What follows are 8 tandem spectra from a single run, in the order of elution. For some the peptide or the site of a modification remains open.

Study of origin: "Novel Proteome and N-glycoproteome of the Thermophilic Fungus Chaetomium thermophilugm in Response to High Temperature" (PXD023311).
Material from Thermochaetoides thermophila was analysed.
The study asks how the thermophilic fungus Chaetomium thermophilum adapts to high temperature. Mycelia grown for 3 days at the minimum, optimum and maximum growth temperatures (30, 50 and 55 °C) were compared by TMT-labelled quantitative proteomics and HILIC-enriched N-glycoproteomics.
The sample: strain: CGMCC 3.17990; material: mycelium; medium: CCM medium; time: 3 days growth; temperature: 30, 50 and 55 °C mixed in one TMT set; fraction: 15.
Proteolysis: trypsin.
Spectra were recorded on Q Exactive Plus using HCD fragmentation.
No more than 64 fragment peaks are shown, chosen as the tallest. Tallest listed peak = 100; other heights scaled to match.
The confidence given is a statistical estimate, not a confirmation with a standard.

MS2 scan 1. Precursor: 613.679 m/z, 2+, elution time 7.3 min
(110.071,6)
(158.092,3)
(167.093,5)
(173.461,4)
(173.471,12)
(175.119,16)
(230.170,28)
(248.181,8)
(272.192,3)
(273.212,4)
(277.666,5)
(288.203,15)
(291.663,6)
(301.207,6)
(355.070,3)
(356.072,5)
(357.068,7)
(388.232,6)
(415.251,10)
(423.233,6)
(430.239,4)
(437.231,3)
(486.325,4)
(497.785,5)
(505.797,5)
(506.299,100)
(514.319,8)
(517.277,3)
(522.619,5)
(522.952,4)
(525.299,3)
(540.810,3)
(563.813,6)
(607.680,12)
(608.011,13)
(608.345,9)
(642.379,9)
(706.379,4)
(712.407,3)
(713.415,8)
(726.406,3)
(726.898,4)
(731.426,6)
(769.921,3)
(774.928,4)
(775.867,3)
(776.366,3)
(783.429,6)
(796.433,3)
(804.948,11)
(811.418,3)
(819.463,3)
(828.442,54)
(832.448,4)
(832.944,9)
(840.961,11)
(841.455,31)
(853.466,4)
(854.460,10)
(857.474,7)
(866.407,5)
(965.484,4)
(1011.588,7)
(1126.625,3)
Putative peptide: no peptide assigned

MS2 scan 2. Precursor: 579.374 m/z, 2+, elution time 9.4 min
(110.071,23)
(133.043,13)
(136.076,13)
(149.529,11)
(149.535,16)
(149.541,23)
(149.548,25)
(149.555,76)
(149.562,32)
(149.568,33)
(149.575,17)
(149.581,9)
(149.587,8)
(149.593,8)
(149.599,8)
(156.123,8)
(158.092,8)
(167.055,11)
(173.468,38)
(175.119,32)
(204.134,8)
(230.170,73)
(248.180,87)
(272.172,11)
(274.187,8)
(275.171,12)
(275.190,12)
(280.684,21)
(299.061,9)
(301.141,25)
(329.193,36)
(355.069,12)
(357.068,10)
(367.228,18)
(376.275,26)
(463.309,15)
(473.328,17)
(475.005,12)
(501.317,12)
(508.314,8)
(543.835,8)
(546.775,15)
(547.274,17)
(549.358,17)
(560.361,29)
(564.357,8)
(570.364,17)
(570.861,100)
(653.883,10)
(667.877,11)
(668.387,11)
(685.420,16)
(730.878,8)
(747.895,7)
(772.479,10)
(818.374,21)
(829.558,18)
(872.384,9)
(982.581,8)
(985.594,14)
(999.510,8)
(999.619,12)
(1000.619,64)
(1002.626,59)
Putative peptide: no peptide assigned

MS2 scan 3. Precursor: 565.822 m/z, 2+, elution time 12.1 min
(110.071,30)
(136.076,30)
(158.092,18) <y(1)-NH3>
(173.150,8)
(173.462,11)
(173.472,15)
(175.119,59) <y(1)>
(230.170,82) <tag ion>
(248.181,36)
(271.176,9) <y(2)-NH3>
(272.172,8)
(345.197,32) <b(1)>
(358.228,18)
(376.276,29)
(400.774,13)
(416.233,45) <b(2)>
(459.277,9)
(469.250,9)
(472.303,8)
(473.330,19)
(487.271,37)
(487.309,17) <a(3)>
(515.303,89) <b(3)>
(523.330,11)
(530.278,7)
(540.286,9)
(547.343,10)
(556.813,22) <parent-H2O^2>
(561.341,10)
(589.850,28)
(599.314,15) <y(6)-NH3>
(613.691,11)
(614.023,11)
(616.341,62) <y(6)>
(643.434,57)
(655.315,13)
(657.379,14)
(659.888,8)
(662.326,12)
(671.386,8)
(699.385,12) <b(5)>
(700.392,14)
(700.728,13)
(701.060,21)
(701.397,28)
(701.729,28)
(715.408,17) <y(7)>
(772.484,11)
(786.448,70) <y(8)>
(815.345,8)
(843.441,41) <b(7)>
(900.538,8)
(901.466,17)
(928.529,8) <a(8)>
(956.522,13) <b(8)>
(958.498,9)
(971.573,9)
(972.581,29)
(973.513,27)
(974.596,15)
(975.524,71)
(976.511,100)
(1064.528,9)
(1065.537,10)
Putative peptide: (+229.16)-DAVPSSGLR
Certainty: 90%
Alternative assignments: nothing close
Formula: C45[13C]4H84N13[15N]O16
Explained intensity: 40%
Cleavages seen: 6 of 8
Protein: Pseudouridine synthase-like protein (CTHT_0070710, G0SFG3)
Position in protein: 848-856
Protein's organism: Chaetomium thermophilum

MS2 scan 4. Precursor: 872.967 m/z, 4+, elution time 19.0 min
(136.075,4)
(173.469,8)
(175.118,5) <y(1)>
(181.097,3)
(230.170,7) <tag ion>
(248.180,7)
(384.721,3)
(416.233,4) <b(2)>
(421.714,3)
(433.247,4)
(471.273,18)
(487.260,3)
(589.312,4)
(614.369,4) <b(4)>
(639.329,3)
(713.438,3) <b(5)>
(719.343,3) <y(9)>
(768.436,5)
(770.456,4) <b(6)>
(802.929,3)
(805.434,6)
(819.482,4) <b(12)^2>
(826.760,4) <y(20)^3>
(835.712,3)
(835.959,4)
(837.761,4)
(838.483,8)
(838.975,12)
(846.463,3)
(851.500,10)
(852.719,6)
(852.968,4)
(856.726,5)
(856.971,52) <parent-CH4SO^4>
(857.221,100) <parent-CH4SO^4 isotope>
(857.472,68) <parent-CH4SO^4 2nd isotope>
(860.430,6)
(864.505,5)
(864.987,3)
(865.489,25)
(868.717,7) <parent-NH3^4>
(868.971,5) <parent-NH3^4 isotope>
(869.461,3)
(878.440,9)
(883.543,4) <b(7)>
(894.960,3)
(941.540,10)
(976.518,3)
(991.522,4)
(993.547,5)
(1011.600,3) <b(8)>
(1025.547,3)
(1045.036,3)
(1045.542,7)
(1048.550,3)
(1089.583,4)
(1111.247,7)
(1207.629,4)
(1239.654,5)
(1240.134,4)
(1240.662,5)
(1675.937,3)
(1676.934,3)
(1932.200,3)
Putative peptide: (+229.16)-ADVVVGLQPGK(+229.16)DEELK(+229.16)QM(+15.99)EGGGGTSGAR
Certainty: 85%
Alternative assignments: nothing close
Formula: C139[13C]12H253N38[15N]3O50S
Explained intensity: 51%
Cleavages seen: 9 of 27
Protein: Sugar phosphate phosphatase (CTHT_0068600, G0SH40)
Position in protein: 431-458
Protein's organism: Chaetomium thermophilum

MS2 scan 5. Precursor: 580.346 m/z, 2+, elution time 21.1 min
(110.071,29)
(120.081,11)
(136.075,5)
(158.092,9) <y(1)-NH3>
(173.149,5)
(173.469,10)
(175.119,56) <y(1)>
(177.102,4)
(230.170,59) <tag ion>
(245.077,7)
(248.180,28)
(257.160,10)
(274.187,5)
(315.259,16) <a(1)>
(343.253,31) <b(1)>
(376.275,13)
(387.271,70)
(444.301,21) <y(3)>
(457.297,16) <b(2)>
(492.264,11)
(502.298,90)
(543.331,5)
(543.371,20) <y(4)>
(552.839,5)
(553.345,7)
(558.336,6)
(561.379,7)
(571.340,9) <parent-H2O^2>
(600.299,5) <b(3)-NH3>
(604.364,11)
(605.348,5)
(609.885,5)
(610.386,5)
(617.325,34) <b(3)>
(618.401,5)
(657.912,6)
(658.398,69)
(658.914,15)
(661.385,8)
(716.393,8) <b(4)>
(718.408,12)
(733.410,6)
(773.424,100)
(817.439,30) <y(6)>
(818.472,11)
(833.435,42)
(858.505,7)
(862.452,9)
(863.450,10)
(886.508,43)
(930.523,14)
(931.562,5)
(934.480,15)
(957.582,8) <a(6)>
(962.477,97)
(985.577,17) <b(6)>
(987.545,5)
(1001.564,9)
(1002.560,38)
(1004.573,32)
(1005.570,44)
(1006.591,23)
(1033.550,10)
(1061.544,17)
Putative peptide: (+229.16)-INC(+57.02)VRIR
Certainty: 50%
Alternative assignments: nothing close

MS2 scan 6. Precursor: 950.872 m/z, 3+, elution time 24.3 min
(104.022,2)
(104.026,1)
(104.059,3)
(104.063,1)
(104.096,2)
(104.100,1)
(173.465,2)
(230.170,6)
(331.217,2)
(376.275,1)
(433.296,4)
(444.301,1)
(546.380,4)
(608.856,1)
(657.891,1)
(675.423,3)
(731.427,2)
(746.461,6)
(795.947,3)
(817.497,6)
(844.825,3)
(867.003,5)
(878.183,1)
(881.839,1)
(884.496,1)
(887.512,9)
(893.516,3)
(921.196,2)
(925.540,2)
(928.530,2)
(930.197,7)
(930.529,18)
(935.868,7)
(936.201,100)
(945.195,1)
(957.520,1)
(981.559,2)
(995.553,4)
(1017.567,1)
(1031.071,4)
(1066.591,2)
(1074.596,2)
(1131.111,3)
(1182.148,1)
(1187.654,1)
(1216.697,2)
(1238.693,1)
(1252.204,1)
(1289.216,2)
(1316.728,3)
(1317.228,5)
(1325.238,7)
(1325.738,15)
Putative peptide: unidentified

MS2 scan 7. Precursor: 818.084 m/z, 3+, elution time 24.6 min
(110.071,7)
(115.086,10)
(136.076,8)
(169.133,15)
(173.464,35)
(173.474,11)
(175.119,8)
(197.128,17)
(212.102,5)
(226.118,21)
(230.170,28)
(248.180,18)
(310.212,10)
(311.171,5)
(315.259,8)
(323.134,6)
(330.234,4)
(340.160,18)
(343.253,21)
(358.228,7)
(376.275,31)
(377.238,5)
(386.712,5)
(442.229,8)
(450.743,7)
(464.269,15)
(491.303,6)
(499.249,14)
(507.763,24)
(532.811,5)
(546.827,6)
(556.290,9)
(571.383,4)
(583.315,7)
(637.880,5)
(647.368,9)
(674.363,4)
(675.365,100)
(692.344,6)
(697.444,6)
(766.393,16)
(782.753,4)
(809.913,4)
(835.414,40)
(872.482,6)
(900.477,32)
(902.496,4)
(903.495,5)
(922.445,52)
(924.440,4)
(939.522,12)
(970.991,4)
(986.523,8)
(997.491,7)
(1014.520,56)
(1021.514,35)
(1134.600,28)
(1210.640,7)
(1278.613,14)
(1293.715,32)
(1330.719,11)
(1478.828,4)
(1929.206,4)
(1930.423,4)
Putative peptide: none found

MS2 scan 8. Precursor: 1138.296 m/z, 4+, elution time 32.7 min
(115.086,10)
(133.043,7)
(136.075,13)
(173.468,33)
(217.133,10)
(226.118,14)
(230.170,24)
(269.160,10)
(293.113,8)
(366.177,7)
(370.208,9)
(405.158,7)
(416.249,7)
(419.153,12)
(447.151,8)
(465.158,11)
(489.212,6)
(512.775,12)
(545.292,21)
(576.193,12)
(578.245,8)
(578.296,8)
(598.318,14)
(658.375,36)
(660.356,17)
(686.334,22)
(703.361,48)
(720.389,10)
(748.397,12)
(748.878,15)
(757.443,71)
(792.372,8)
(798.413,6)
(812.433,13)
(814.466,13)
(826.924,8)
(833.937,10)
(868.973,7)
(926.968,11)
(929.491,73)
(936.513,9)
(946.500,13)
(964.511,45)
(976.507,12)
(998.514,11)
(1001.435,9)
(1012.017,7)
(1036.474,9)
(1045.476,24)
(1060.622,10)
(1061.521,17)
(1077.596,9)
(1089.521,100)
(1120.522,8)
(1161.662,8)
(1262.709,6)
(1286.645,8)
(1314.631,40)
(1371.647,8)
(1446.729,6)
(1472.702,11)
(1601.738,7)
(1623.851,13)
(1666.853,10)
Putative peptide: no reliable match